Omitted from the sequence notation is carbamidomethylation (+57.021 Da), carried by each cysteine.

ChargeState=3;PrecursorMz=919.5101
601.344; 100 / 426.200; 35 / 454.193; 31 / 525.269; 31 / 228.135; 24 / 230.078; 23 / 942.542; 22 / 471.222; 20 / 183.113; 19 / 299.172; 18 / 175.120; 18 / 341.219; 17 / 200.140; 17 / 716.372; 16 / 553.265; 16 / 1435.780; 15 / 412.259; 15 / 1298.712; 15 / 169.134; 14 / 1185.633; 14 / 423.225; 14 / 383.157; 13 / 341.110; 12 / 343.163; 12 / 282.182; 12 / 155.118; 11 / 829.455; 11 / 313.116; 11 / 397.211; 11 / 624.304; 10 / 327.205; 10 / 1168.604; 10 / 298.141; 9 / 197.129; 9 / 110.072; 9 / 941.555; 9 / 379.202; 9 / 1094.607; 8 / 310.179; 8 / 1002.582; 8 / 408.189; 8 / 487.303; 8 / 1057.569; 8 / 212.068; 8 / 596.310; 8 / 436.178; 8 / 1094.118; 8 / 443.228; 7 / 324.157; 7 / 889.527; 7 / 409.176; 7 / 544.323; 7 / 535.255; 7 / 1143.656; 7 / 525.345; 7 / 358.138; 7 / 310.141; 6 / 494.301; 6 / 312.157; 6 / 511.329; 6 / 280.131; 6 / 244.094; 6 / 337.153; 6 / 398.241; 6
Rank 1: GADNLVAINLIVQHIQDILN(deam)GGPSKR
Est. probability: 0.99
Modifications: deamidation on N20
Molecular formula: C120H202N36O38
Calculated monoisotopic mass: 2755.4981 Da
Protein: Uridine-cytidine kinase 2 (UCK2, Q9BZX2)
Protein positions: 211-236
Order not fixed by the main ion series: G1-D3, A7-Q13, P23-K25
Fragment matches: y1 at 175.120, y4 at 487.303, y5 at 544.323, y6 at 601.344, y7 at 716.372, y8 at 829.455, y9 at 942.542, y10 at 1057.569, y11 at 1185.633, y12 at 1298.712, y13 at 1435.780, y20++ at 1094.118, y21++ at 1143.656, b3 at 244.094, b4 at 358.138, b5 at 471.222, y11-NH3 at 1168.604, b4-NH3 at 341.110, b5-NH3 at 454.193, b6-NH3 at 553.265, b7-NH3 at 624.304, a5 at 443.228, internal NL-CO at 200.140, internal NL at 228.135, internal DN at 230.078, internal AIN at 299.172, internal NLV at 327.205, internal INL at 341.219, internal DNL at 343.163, internal NLVA at 398.241, internal AINL at 412.259, imm. H at 110.072

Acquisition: The sample derives from Homo sapiens. The protease used was trypsin. Fragmentation technique: HCD.